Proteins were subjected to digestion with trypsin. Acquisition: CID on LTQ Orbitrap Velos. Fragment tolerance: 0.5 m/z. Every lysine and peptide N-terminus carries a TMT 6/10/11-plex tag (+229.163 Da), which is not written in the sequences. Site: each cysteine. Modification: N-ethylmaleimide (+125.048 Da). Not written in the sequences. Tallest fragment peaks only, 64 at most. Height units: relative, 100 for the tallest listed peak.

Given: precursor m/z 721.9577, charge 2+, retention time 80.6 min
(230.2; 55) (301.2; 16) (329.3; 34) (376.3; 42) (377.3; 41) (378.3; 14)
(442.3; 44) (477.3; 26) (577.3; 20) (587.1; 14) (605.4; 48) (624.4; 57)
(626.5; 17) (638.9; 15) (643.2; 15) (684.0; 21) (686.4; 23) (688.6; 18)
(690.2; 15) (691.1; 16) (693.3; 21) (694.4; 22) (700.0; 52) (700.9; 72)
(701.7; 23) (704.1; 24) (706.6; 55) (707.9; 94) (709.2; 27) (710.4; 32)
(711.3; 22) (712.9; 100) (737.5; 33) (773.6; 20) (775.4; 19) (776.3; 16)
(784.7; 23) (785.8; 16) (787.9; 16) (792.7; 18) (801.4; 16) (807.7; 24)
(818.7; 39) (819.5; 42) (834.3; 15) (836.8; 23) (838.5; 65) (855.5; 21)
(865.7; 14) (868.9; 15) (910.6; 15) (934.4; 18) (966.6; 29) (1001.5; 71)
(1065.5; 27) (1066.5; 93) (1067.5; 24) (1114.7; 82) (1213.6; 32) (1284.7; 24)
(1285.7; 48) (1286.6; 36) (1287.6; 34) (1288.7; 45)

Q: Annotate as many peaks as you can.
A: 376.3 = y1 | 477.3 = y2 | 624.4 = y3 | 737.5 = y4 | 838.5 = y5 | 1001.5 = y6 | 1114.7 = y7 | 329.3 = b1 | 442.3 = b2 | 605.4 = b3 | 706.6 = b4 | 819.5 = b5 | 966.6 = b6 | 301.2 = a1 | 577.3 = a3 | 712.9 = p-18^2

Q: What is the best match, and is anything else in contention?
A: VLYTLFTK, 0.99

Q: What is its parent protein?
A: Beta-parvin (Parvb, Q9ES46), residues 353 to 360.

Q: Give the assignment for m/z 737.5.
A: The identity of the m/z 737.5 peak is y4: the last 4 residues (LFTK), charge 1+.

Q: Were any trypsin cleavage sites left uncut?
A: Missed cleavages: none.